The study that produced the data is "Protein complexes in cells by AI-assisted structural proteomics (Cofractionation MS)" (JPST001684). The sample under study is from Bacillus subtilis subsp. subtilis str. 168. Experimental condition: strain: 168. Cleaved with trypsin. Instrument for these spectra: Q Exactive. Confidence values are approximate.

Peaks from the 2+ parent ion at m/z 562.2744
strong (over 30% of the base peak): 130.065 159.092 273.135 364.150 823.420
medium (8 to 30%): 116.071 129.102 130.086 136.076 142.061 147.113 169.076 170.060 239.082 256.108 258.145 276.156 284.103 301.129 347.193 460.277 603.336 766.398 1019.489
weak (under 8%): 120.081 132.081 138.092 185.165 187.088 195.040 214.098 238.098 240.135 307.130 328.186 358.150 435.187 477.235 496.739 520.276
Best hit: NWGYE[Methyl]LAEK
Conf.: fairly confident, 90%
Modifications: methylation on E5
Chemical formula: C52H74N12O16
Monoisotopic mass: 1122.5346 Da
Precursor error: -0.3 ppm
Matched intensity: 71%
Cleavages seen: 7 of 8
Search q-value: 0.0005
Source protein: Isocitrate dehydrogenase [NADP] (icd, P39126)
Order not shown by the fragments: N1-W2
What each peak is: 129.102 -> y1-H2O, 130.086 -> y1-NH3, 136.076 -> Imm-Y, 147.113 -> y1, 159.092 -> Imm-W, 258.145 -> y2-H2O, 273.135 -> a2, 276.156 -> y2, 284.103 -> b2-NH3, 301.129 -> b2, 307.130 -> int. YE[Methyl], 328.186 -> int. E[Methyl]LA, 347.193 -> y3, 358.150 -> b3, 364.150 -> int. GYE[Methyl], 460.277 -> y4, 477.235 -> int. GYE[Methyl]L, 496.739 -> y8-NH3^2, 603.336 -> y5, 766.398 -> y6, 823.420 -> y7